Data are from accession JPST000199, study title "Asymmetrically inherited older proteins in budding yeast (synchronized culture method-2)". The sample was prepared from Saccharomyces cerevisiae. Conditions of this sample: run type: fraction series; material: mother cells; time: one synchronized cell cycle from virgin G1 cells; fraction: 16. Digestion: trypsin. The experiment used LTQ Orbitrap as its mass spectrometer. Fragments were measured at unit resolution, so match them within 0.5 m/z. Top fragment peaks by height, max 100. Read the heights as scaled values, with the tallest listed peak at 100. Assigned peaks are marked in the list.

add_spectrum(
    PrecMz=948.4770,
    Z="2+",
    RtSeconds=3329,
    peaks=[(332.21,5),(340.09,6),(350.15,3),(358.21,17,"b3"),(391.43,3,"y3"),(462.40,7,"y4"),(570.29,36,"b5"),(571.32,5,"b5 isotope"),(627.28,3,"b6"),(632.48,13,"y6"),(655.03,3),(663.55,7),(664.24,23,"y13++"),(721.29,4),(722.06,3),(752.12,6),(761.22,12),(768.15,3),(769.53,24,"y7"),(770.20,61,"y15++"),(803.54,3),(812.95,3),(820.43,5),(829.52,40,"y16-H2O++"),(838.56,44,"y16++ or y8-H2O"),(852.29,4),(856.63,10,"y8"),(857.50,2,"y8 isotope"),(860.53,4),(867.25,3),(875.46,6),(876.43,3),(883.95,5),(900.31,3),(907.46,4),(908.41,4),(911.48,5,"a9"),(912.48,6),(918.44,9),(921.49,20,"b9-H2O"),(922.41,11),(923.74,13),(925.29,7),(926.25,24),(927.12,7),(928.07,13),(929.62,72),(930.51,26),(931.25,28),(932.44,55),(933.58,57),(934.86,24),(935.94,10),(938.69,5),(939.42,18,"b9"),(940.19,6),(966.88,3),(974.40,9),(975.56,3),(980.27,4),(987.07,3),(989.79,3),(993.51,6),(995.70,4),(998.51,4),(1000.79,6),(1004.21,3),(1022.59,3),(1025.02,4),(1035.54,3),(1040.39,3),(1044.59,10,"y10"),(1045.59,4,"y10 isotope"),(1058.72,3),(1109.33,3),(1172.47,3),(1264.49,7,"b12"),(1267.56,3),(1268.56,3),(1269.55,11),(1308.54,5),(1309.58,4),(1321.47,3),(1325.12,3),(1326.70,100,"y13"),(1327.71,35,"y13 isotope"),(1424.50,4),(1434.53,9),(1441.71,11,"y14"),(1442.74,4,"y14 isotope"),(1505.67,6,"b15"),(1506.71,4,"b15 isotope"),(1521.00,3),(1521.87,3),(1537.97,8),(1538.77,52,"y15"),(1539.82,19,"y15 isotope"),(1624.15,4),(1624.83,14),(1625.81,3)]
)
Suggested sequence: YGHPDGPQSTSHGIALPR[+6.0201], probability 99%
Formula: C76[13C]6H124N26O26; Precursor error: +0.7 ppm; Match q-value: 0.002; Protein match: Protein translocation protein SEC63 (SEC63, P14906); Species: Saccharomyces cerevisiae